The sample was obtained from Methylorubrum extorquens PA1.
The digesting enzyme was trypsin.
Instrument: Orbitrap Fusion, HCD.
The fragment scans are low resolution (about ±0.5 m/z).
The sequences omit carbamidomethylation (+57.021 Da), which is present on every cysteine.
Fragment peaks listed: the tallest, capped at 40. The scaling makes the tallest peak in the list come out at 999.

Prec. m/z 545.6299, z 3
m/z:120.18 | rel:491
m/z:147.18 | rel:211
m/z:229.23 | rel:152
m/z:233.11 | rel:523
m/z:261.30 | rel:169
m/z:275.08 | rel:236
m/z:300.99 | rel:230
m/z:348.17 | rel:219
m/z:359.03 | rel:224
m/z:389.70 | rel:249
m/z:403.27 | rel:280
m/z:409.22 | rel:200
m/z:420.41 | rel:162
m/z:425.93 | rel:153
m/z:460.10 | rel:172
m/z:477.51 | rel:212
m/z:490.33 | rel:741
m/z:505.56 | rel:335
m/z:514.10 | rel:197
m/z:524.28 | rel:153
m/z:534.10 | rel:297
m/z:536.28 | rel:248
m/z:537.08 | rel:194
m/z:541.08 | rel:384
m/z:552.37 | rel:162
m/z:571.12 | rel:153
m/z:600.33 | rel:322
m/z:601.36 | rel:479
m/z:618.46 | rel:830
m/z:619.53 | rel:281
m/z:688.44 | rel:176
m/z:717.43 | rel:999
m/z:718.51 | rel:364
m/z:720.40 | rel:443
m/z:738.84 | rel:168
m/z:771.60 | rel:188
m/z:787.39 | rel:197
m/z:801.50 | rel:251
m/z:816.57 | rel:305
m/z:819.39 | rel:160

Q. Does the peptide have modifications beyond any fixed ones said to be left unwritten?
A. No, none.

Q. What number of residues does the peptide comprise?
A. Length: 17 residues.

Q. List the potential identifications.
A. FISLGSDVVVQSGAGAK (almost certain)

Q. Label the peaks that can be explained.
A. 120.18: imm. F, 147.18: y1, 233.11: a2, 261.30: b2, 275.08: y3, 348.17: b3, 403.27: y5, 409.22: y9^2+, 460.10: b9^2+, 490.33: y6, 600.33: y7-H2O, 601.36: y7-NH3, 618.46: y7, 619.53: y7 M+1, 717.43: y8, 718.51: y8 M+1, 720.40: b7, 801.50: b8-H2O, 816.57: y9, 819.39: b8

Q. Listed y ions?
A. y1, y3, y5, y6, y7, y8 and y9.

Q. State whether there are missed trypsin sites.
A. None.